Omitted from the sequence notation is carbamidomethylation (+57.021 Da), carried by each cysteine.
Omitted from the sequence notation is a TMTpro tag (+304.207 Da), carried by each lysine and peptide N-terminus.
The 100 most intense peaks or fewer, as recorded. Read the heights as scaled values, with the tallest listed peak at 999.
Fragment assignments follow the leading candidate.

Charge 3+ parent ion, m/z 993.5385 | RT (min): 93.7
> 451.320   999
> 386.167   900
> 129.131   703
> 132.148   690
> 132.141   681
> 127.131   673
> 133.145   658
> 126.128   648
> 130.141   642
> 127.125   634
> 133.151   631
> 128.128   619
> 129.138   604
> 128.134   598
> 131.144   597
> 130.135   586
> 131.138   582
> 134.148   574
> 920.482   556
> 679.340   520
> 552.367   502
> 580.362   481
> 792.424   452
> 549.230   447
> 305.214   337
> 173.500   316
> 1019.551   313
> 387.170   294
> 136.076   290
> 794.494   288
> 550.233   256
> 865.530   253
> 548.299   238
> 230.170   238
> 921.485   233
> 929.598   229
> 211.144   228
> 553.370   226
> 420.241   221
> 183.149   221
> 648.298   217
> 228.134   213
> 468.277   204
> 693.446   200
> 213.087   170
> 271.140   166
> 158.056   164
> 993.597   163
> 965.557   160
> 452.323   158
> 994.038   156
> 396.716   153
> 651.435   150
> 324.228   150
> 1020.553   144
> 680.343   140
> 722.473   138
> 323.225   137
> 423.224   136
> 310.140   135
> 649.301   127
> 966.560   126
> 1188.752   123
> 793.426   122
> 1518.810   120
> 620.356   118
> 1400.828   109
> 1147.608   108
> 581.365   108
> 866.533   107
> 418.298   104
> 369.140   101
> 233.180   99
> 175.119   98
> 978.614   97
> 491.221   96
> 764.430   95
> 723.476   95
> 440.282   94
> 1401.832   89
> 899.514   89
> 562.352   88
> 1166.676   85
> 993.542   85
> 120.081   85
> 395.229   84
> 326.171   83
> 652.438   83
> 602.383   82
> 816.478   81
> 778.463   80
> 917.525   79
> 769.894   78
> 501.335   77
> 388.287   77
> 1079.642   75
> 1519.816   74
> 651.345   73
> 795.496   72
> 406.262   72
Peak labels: 126.13 [tag reporter] | 127.13 [tag reporter] | 127.13 [tag reporter] | 128.13 [tag reporter] | 128.13 [tag reporter] | 129.13 [tag reporter] | 129.14 [tag reporter] | 130.14 [tag reporter] | 130.14 [tag reporter] | 131.14 [tag reporter] | 131.14 [tag reporter] | 132.14 [tag reporter] | 132.15 [tag reporter] | 133.15 [tag reporter] | 133.15 [tag reporter] | 134.15 [tag reporter] | 305.21 [tag ion] | 310.14 [int(PDP)] | 324.23 [int(PLL)] | 326.17 [int(DPL)] | 420.24 [b1+] | 423.22 [int(PDPL)] | 451.32 [y1+] | 452.32 [y1+ isotope] | 548.30 [b2+] | 562.35 [y2-H2O+] | 580.36 [y2+] | 581.37 [y2+ isotope] | 651.35 [a3+] | 679.34 [b3+] | 680.34 [b3+ isotope] | 693.45 [y3+] | 764.43 [a4+] | 792.42 [b4+] | 793.43 [b4+ isotope] | 794.49 [y4+] | 795.50 [y4+ isotope] | 865.53 [y5+] | 866.53 [y5+ isotope] | 920.48 [b5+] | 921.49 [b5+ isotope] | 978.61 [y6+] | 993.54 [p+++] | 1019.55 [b6+] | 1020.55 [b6+ isotope] | 1147.61 [b7+] | 1188.75 [y8+] | 1400.83 [y10+] | 1401.83 [y10+ isotope]
Sequence: DQMLQVQNSTEPDPLLATLEK
Confidence: 99%
PTMs: only the fixed ones; Precursor error: +0.3 ppm; Explained intensity: 67%; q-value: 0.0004; Protein match: Protein phosphatase 6, regulatory subunit 3 (Ppp6r3, A0ABK0LZ23); Residues: 224-244; Organism: Rattus norvegicus; Precursor neutral mass: 2977.594 Da

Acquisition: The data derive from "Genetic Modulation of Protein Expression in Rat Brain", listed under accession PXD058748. Organism(s): Rattus norvegicus. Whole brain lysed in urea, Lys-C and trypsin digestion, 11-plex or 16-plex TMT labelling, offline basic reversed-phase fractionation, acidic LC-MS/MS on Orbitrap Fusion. Recorded for this sample: material: whole brain. Proteins were proteolysed with trypsin. Fragmentation: HCD; instrument: Orbitrap Fusion.